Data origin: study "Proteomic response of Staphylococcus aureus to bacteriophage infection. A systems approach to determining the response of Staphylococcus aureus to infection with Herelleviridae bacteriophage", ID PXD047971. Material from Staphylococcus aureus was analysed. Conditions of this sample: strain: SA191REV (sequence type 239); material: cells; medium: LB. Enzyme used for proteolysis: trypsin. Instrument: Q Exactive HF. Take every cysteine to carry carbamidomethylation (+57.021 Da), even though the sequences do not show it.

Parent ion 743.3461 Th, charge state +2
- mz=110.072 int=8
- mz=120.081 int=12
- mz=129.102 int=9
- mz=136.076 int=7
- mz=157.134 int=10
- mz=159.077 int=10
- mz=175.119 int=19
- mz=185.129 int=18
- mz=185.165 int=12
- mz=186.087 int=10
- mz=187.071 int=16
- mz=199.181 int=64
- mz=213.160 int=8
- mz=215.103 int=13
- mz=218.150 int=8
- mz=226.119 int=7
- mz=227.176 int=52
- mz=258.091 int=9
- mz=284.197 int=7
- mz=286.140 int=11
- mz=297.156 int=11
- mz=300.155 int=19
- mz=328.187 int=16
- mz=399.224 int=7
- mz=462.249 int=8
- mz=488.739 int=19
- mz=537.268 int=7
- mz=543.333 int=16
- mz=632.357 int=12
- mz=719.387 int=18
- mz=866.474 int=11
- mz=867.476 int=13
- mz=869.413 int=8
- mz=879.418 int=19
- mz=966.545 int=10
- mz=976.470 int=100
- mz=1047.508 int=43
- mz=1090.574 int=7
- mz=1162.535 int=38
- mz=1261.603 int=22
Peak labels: 218.150 y2 +AK; 537.268 y5 +FGD; 869.413 y8 +ANF; 187.071 b2 +GE; 129.102 y1-H2O; 159.077 a2; 120.081 immonium F
Proposed sequence: GETETVANFFGDAK, probability 90%
Modified residues: none; Molecular formula: C65H96N16O24; Calculated mass: 1484.6783 Da; Precursor error: -0.5 ppm; Matched intensity: 10%; Bond coverage: 4 of 13; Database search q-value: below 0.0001; Observed mass: 1484.678 Da